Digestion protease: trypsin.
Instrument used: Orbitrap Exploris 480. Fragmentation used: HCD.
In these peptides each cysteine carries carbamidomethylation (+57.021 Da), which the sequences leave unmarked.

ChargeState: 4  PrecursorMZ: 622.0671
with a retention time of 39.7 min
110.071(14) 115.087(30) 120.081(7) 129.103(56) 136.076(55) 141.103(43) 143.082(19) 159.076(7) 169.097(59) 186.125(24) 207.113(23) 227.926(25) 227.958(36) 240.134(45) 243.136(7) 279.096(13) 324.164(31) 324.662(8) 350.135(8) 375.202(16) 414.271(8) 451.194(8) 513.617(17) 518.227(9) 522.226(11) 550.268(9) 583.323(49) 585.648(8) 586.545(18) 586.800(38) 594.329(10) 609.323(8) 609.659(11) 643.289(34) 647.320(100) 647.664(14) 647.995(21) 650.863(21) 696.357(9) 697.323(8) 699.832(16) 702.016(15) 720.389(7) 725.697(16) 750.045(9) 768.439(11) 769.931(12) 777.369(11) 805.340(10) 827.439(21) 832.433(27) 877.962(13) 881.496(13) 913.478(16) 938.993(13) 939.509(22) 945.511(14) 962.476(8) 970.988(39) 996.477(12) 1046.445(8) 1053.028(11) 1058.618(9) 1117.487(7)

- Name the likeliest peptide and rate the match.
  AAPAAYN(deam)ATDTHLEILGKPVM(ox)ER
Confidence: confident, 98%

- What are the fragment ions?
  {"110.071": "Imm-H", "115.087": "a2", "136.076": "Imm-Y", "141.103": "AP-CO internal", "143.082": "b2", "169.097": "AP internal", "186.125": "GK internal", "240.134": "b3", "243.136": "LE internal", "279.096": "YN(deam) internal", "324.164": "y5++", "350.135": "AYN(deam) internal", "451.194": "y3", "513.617": "y13+++", "518.227": "PAAYN(deam) internal", "550.268": "y4", "583.323": "y5-CH4SO", "585.648": "y15+++", "586.545": "y21++++", "586.800": "y21++++ isotope", "594.329": "y10++", "609.323": "y16+++", "609.659": "y16+++ isotope", "647.320": "y5", "647.664": "y17+++", "647.995": "y17+++ isotope", "650.863": "y11++", "702.016": "y18+++", "725.697": "y19+++", "768.439": "y7-CH4SO", "769.931": "y13++", "827.439": "y14++", "832.433": "y7", "877.962": "y15++", "913.478": "y16++", "938.993": "y17-CH4SO++", "945.511": "y8", "962.476": "y17-NH3++", "970.988": "y17++", "1058.618": "y9"}